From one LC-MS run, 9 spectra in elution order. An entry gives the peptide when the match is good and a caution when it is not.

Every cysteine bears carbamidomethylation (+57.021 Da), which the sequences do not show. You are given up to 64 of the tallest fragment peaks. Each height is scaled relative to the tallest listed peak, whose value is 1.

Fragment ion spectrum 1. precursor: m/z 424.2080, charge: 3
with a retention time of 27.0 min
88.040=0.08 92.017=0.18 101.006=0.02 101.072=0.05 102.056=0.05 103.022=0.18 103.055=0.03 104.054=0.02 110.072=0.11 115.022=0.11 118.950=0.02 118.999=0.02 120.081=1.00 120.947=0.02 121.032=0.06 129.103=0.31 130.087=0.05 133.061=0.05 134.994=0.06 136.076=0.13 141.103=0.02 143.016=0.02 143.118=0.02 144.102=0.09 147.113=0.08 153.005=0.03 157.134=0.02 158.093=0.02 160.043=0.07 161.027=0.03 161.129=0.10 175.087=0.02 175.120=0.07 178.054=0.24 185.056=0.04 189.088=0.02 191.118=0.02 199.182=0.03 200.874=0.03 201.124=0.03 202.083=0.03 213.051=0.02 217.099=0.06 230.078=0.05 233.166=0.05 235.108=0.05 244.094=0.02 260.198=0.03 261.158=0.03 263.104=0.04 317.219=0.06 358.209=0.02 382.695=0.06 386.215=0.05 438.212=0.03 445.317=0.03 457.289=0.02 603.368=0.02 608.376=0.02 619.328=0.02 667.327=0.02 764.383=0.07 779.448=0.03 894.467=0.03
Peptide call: unknown

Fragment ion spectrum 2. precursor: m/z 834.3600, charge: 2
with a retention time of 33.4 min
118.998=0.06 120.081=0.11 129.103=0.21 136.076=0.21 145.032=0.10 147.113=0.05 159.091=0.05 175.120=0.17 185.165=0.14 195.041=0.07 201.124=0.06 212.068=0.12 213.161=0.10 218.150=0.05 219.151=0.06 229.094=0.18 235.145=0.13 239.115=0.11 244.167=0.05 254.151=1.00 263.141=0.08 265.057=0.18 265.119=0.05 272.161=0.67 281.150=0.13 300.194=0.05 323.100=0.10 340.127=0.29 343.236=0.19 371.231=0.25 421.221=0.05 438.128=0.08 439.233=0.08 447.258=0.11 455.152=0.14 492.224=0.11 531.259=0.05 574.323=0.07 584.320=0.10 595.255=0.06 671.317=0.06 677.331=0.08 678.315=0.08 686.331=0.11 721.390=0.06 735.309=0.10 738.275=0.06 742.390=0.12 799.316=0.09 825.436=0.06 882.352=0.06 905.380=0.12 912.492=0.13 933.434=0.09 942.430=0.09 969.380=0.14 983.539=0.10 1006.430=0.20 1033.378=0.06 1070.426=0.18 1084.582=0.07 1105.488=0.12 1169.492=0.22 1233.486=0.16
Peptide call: ASIVYTSM[+15.9949]GM[+31.9898]SMADR
Confidence: 0.30
Fragment matches: 175.12: y1+, 492.22: y4+, 799.32: y7+, 1033.38: y9+, 272.16: b3+, 371.23: b4+, 882.35: y8-CH4SO+, 969.38: y9-CH4SO+, 1070.43: y10-CH4SO+, 1233.49: y11-CH4SO+, 254.15: b3-H2O+, 244.17: a3+, 343.24: a4+, 300.19: internal SIV, 136.08: Imm-Y

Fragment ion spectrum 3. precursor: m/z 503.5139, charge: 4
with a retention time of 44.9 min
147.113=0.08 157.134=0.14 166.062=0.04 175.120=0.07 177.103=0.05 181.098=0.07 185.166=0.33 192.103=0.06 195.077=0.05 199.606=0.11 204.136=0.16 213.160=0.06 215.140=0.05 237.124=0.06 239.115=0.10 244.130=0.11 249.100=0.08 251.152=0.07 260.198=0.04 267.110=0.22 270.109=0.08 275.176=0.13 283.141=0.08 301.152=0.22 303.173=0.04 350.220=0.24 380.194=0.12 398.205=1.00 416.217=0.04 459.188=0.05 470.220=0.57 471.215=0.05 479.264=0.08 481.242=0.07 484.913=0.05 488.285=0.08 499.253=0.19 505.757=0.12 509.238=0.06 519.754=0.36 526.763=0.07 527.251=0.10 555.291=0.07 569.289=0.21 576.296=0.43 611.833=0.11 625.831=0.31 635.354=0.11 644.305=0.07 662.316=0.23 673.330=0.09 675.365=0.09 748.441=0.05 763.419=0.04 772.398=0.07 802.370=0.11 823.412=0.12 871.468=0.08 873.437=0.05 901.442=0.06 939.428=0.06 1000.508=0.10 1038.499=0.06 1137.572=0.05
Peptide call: VIHESSNLRDVVYTPD[-18.0106]GK
Confidence: 0.90
Bonds covered: 11 of 17
Fragment matches: 147.11: y1+, 204.14: y2+, 301.15: y3+, 398.21: y4+, 199.61: y4++, 499.25: y5+, 662.32: y6+, 213.16: b2+, 350.22: b3+, 479.26: b4+, 576.30: b10++, 625.83: b11++, 675.37: b12++, 283.14: y3-H2O+, 380.19: y4-H2O+, 481.24: y5-H2O+, 644.31: y6-H2O+, 185.17: a2+, 195.08: internal PD[-18.0106], 239.12: internal HE-CO, 249.10: internal HE-H2O, 251.15: internal IH, 267.11: internal HE, 459.19: internal YTPD[-18.0106]

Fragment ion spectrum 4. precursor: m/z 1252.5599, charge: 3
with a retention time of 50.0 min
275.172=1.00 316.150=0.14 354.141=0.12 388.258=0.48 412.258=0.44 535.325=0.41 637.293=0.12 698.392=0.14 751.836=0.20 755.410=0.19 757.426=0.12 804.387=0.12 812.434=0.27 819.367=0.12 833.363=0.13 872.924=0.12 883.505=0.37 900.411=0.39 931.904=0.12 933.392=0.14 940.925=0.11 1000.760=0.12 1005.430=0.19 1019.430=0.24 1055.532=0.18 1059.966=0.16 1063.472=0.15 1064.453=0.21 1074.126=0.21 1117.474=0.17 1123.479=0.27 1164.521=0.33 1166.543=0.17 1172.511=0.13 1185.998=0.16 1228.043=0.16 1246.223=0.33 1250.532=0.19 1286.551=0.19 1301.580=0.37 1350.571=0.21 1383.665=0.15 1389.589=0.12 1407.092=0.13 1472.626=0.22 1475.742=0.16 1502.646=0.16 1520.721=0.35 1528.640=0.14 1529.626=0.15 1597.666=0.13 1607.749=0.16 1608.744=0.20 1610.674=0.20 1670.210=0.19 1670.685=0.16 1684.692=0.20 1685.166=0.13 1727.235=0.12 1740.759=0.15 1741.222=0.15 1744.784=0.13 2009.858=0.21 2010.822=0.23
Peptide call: SVEEPSRDYTHSNYSQEHSHEAQNEGGYFLAGK picked at isotope +2
Confidence: 0.99
Bonds covered: 20 of 32
From protein: Exported protein (KsCSTR_37890, Q1Q637)
Organism: Kuenenia stuttgartiensis
Fragment matches: 275.17: y3+, 388.26: y4+, 535.33: y5+, 698.39: y6+, 755.41: y7+, 812.43: y8+, 1055.53: y10+, 1383.67: y13+, 1520.72: y14+, 1607.75: y15+, 804.39: y15++, 316.15: b3+, 900.41: b8+, 1063.47: b9+, 1164.52: b10+, 1301.58: b11+, 1502.65: b13+, 751.84: b13++, 833.36: b14++, 2009.86: b17+, 1005.43: b17++, 1117.47: b19++, 1186.00: b20++, 1250.53: b21++, 1407.09: b24++, 1528.64: b27++, 1166.54: y11-NH3+, 931.90: b16-H2O++, 1246.22: precursor-NH3+++, 354.14: internal EHS, 1608.74: y15+ 13C

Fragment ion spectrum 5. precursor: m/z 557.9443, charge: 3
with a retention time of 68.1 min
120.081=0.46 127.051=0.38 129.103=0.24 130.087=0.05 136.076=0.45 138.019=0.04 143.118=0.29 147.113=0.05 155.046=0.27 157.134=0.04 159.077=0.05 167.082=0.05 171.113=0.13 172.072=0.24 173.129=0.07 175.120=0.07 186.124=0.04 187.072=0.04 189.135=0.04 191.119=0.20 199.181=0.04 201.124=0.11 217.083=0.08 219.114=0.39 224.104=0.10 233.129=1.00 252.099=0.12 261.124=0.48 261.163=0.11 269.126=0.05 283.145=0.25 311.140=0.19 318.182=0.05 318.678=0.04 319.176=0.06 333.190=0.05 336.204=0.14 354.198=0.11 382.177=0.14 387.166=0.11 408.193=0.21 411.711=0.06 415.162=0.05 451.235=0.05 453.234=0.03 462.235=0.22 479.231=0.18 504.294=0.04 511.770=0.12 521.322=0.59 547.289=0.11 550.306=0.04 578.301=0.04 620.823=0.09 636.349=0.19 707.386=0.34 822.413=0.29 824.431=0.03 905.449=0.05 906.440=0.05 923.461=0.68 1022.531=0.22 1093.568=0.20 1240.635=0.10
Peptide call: GNPYFAVTDADGKFR[+14.0157]
Confidence: 0.85
Bonds covered: 12 of 14
Fragment matches: 189.14: y1+, 336.20: y2+, 521.32: y4+, 261.16: y4++, 636.35: y5+, 318.68: y5++, 707.39: y6+, 354.20: y6++, 822.41: y7+, 411.71: y7++, 923.46: y8+, 462.24: y8++, 1022.53: y9+, 511.77: y9++, 1093.57: y10+, 547.29: y10++, 1240.64: y11+, 620.82: y11++, 172.07: b2+, 269.13: b3+, 319.18: y2-NH3+, 504.29: y4-NH3+, 905.45: y8-H2O+, 906.44: y8-NH3+, 453.23: y8-H2O++, 155.05: b2-NH3+, 252.10: b3-NH3+, 415.16: b4-NH3+, 143.12: internal AV-CO, 159.08: internal DA-CO, 171.11: internal AV, 173.13: internal VT-CO, 186.12: internal GK, 187.07: internal DA, 191.12: internal FA-CO, 201.12: internal VT, 217.08: internal TD, 219.11: internal FA, 233.13: internal PY-CO, 261.12: internal PY, 283.15: internal YF-CO, 311.14: internal YF, 318.18: internal FAV, 382.18: internal YFA, 408.19: internal PYF, 479.23: internal PYFA, 578.30: internal PYFAV, 120.08: Imm-F, 136.08: Imm-Y

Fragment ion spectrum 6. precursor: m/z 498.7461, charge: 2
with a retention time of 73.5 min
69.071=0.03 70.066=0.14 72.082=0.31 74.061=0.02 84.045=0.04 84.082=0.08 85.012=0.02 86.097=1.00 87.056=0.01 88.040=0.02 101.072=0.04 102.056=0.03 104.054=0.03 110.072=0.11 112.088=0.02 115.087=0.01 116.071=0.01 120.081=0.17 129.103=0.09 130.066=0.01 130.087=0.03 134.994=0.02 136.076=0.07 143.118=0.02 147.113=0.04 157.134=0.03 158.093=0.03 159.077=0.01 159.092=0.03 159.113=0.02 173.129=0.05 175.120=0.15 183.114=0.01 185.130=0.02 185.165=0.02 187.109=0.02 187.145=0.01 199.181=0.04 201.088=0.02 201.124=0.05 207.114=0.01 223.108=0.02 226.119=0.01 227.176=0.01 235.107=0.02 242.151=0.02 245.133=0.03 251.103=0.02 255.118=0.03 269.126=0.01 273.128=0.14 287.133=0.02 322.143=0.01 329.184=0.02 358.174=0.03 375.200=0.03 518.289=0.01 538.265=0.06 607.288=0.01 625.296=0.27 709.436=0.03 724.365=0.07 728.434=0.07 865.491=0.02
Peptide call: [+27.9949]-MLVSYAER
Confidence: 0.85
Bonds covered: 5 of 7
Fragment matches: 175.12: y1+, 375.20: y3+, 538.27: y4+, 625.30: y5+, 724.37: y6+, 273.13: b2+, 158.09: y1-NH3+, 287.13: y2-NH3+, 358.17: y3-NH3+, 607.29: y5-H2O+, 255.12: b2-H2O+, 245.13: a2+, 159.11: internal VS-CO, 187.11: internal VS, 201.09: internal AE, 207.11: internal YA-CO, 223.11: internal SY-CO, 235.11: internal YA, 251.10: internal SY, 322.14: internal SYA, 72.08: Imm-V, 84.05: Imm-E-H2O, 86.10: Imm-L/I, 102.06: Imm-E, 104.05: Imm-M, 112.09: Imm-R-NH3, 136.08: Imm-Y

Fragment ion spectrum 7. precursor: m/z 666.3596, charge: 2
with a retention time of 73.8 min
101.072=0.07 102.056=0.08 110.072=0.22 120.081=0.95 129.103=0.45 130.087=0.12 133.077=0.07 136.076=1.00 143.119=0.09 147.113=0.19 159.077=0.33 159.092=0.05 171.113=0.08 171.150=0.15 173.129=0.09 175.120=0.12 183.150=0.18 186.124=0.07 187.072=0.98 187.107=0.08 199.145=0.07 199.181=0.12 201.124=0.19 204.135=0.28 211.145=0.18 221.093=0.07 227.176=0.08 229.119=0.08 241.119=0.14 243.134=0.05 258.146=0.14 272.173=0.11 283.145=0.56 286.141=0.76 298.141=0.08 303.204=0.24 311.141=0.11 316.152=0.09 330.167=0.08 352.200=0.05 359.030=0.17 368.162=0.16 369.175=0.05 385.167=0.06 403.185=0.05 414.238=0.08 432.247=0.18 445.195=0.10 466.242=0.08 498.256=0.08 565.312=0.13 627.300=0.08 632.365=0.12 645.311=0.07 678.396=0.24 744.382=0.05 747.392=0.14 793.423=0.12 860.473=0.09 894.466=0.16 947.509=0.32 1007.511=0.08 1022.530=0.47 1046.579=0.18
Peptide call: N[+0.9840]AVVSLDSIEVGK
Confidence: 0.98
Bonds covered: 10 of 12
Fragment matches: 147.11: y1+, 204.14: y2+, 303.20: y3+, 432.25: y4+, 632.37: y6+, 747.39: y7+, 860.47: y8+, 947.51: y9+, 1046.58: y10+, 187.07: b2+, 286.14: b3+, 129.10: y1-H2O+, 130.09: y1-NH3+, 186.12: y2-H2O+, 187.11: y2-NH3+, 414.24: y4-H2O+, 159.08: a2+, 258.15: a3+, 298.14: internal SLD-H2O, 316.15: internal SLD, 330.17: internal SIE, 403.19: internal SLDS, 445.20: internal DSIE, 102.06: Imm-E

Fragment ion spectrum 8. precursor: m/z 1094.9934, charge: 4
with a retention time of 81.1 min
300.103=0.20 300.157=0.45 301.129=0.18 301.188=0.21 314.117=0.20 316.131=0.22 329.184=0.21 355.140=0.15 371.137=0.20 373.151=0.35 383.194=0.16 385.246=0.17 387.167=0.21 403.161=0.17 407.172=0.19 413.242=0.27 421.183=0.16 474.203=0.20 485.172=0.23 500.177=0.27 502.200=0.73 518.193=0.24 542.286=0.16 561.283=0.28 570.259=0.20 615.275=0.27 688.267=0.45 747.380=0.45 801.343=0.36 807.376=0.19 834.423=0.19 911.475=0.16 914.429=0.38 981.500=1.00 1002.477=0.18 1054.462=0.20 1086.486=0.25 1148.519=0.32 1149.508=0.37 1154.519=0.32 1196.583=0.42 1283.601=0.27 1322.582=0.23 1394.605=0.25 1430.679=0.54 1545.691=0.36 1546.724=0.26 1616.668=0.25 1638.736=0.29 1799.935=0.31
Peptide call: ADWEADLLATGGIEECPARYPN[+0.9840]M[+15.9949]HDDFSTNPHSVNYHK picked at isotope +2
Confidence: 0.45
Lower-ranked matches: ADWEADLLATGGIEECPARYPNM[+15.9949]HDDFSTNPHSVNYHK picked at isotope +3, probability 0.40
The extra dalton could be deamidation or an isotope peak.
Fragment matches, taking the likeliest candidate: 561.28: y4+, 747.38: y6+, 981.50: y8+, 1196.58: y10+, 1283.60: y11+, 1430.68: y12+, 1545.69: y13+, 1322.58: y22++, 1616.67: y27++, 1154.52: y30+++, 373.15: b3+, 502.20: b4+, 688.27: b6+, 801.34: b7+, 914.43: b8+, 355.14: b3-H2O+, 1149.51: b21-H2O++, 300.16: internal ADL, 301.13: internal YH, 316.13: internal WE, 329.18: internal TGGI, 387.17: internal WEA, 413.24: internal ADLL

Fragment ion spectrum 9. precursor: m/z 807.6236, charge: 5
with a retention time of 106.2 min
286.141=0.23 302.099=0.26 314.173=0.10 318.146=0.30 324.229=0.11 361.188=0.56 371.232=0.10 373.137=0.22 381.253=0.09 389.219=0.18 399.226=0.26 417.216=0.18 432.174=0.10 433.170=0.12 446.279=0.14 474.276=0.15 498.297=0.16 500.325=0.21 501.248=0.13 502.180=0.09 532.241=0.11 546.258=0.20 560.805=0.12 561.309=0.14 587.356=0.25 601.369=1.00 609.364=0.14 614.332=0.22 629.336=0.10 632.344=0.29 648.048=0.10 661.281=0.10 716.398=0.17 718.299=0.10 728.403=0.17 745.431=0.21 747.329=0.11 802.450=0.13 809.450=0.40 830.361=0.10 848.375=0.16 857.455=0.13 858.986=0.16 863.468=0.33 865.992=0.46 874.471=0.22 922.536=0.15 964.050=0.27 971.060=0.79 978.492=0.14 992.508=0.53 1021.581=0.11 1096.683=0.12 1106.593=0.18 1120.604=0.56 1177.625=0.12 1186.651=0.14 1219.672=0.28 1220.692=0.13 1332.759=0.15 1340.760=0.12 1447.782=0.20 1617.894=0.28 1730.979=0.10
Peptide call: no confident match

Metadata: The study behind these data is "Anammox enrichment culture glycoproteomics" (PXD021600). Organisms in this study: Candidatus Kuenenia stuttgartensis and Candidatus Brocadia sapporoensis. Conditions of this sample: material: enrichment culture biomass. Proteolysis: trypsin. Tandem mass spectra were obtained on Q Exactive by means of HCD fragmentation.